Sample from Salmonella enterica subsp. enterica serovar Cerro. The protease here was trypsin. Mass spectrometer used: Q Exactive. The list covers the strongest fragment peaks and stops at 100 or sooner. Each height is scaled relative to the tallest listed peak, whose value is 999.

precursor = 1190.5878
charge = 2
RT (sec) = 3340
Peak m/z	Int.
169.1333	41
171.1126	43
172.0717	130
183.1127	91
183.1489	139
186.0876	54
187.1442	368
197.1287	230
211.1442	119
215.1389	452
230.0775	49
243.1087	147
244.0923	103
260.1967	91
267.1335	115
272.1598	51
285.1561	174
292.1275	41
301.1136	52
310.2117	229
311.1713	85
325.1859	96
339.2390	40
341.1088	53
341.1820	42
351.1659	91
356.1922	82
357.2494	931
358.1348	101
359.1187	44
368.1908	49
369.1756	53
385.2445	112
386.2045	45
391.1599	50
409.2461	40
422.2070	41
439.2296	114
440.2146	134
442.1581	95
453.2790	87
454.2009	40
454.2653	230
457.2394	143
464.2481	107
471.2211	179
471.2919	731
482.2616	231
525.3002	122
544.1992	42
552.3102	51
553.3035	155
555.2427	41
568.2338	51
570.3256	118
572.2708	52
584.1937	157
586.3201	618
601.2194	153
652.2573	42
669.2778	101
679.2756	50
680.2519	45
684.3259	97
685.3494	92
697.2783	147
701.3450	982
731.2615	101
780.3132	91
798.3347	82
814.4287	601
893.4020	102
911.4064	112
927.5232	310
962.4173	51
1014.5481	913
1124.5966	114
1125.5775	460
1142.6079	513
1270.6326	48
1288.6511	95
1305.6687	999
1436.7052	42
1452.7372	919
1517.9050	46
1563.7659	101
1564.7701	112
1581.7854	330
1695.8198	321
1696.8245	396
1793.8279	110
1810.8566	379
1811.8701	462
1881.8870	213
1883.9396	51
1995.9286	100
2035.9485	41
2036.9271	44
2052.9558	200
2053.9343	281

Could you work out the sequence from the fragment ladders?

Precursor m/z 1190.5878, charge 2+, neutral mass 2379.161 Da.

For the y series, read from the C-terminus and start from water plus a proton (19.018):
y2 260.1967: +241.1789 = maybe K + L/I; order not shown
y3 357.2494: +97.0527 = P
y4 471.2919: +114.0425 = N
y5 586.3201: +115.0282 = D
y6 701.3450: +115.0249 = D
y7 814.4287: +113.0837 = L/I
y8 927.5232: +113.0945 = L/I
y9 1014.5481: +87.0249 = S
y10 1142.6079: +128.0598 = Q
y11 1305.6687: +163.0608 = Y
y12 1452.7372: +147.0685 = F
y13 1581.7854: +129.0482 = E
y14 1695.8198: +114.0344 = N
y15 1810.8566: +115.0368 = D
y16 1881.8870: +71.0304 = A
y17 1995.9286: +114.0416 = N
y18 2052.9558: +57.0272 = G
Remaining mass between the last y ion and MH+: 327.21 = residues left unassigned

Series: b; read from: N-terminus; start: a proton (1.007):
b2 215.1389: +214.1316 = maybe L/I + T; order not shown
b4 385.2445: +170.1056 = maybe A + V, or G + L/I; order not shown
b6 570.3256: +185.0811 = maybe A + N, or G + Q; order not shown
b7 685.3494: +115.0238 = D

The complement of y 2052.9558 lies 113.08 from b 215.1389: L/I

Result: <214.1316>LGNADNEFYQSLLDDNP<241.1789>, incomplete where a mass is shown. L stands for leucine or isoleucine, which have the same mass.

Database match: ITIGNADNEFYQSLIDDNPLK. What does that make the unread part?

IT weighs 214.132, for the gap of 214.1316.
LK weighs 241.179, for the gap of 241.1789.
The peptide's calculated mass is 2379.159 Da.

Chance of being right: 99%
Assigned peaks: y2 at 260.1967; y3 at 357.2494; y4 at 471.2919; y5 at 586.3201; y6 at 701.3450; y7 at 814.4287; y8 at 927.5232; y9 at 1014.5481; y10 at 1142.6079; y11 at 1305.6687; y12 at 1452.7372; y13 at 1581.7854; y14 at 1695.8198; y15 at 1810.8566; y16 at 1881.8870; y17 at 1995.9286; y18 at 2052.9558; b2 at 215.1389; b4 at 385.2445; b6 at 570.3256; b7 at 685.3494; y3-H2O at 339.2390; y4-H2O at 453.2790; y4-NH3 at 454.2653; y6-NH3 at 684.3259; y10-H2O at 1124.5966; y10-NH3 at 1125.5775; y11-NH3 at 1288.6511; y13-H2O at 1563.7659; y15-NH3 at 1793.8279; b2-H2O at 197.1287; b3-H2O at 310.2117; b5-NH3 at 482.2616; b6-H2O at 552.3102; b6-NH3 at 553.3035; b9-NH3 at 911.4064; a2 at 187.1442; int(IG) at 171.1126; int(GN) at 172.0717; int(PL-CO) at 183.1489; int(NA) at 186.0876; int(PL) at 211.1442; int(DN) at 230.0775; int(GNA) at 243.1087; int(NE) at 244.0923; int(TIG) at 272.1598; int(IGN) at 285.1561; int(YQ) at 292.1275; int(NAD) at 301.1136; int(NPL) at 325.1859; int(DNE-H2O) at 341.1088; int(IGNA) at 356.1922; int(GNAD) at 358.1348; int(DNE) at 359.1187; int(TIGN) at 386.2045; int(NEF) at 391.1599; int(DNPL) at 440.2146; int(DDNP) at 442.1581; y13-H2O M+1 at 1564.7701; y14 M+1 at 1696.8245; y15 M+1 at 1811.8701